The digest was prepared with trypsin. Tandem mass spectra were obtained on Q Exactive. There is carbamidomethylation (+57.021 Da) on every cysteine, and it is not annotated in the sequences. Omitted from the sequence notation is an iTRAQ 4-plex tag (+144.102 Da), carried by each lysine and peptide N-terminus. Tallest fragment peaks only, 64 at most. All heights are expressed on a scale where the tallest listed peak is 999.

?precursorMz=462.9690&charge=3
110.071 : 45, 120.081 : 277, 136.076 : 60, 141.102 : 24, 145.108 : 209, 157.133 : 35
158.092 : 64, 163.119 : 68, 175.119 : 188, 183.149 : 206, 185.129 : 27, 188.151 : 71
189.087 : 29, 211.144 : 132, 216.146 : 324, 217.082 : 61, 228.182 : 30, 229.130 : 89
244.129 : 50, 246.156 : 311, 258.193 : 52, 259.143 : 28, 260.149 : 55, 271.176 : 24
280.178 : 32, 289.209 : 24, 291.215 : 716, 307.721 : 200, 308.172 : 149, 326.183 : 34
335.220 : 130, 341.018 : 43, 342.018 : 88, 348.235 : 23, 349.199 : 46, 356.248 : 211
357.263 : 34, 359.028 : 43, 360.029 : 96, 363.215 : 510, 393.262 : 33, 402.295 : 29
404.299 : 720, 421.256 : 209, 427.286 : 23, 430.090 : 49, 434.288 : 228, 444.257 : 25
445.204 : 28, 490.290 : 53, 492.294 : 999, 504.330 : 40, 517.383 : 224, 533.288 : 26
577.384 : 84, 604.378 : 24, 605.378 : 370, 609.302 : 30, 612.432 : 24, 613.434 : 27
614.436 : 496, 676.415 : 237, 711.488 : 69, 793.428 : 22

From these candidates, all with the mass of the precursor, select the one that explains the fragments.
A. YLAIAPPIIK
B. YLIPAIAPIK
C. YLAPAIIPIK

A = YLAIAPPIIK. Matching the b and y ions to the spectrum gives 12 for A, 5 for B and 7 for C.

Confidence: 0.99
Explained peaks: 291.215 is y1 | 404.299 is y2 | 517.383 is y3 | 614.436 is y4 | 307.721 is y4++ | 711.488 is y5 | 356.248 is y5++ | 308.172 is b1 | 421.256 is b2 | 492.294 is b3 | 605.378 is b4 | 676.415 is b5 | 280.178 is a1 | 393.262 is a2 | 577.384 is a4 | 157.133 is int LA-CO | 183.149 is int PI-CO | 185.129 is int LA | 211.144 is int PI | 136.076 is imm(Y) | 145.108 is intact tag